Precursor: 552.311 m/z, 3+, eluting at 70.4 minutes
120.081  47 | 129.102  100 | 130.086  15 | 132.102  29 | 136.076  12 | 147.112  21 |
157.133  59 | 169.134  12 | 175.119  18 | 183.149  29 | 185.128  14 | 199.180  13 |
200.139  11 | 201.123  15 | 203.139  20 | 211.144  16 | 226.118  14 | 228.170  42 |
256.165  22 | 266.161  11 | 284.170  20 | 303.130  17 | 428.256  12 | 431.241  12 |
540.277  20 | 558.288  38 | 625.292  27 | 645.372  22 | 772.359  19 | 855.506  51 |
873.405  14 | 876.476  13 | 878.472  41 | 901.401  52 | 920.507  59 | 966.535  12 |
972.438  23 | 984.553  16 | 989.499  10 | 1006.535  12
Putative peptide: (+57.02)-VVSNTIEPLTLFHK, 0.75 or anything else, 0.25
Neutral mass: 1653.911 Da
Fragment ions:
147.112  y1
284.170  y2
431.241  y3
645.372  y5
855.506  y7
428.256  y7^2
984.553  y8
256.165  b2
558.288  b5
130.086  y1-NH3
266.161  y2-H2O
966.535  y8-H2O
540.277  b5-H2O
129.102  a1
228.170  a2
183.149  int(PL-CO)
211.144  int(PL)
303.130  int(SNT)
120.081  imm F

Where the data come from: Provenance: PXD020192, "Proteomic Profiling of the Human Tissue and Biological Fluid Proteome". Organism: Homo sapiens. Sample conditions: material: frontal cortex; clinical group: normal. The proteins had been digested by trypsin. Data were collected with HCD fragmentation on Q Exactive HF.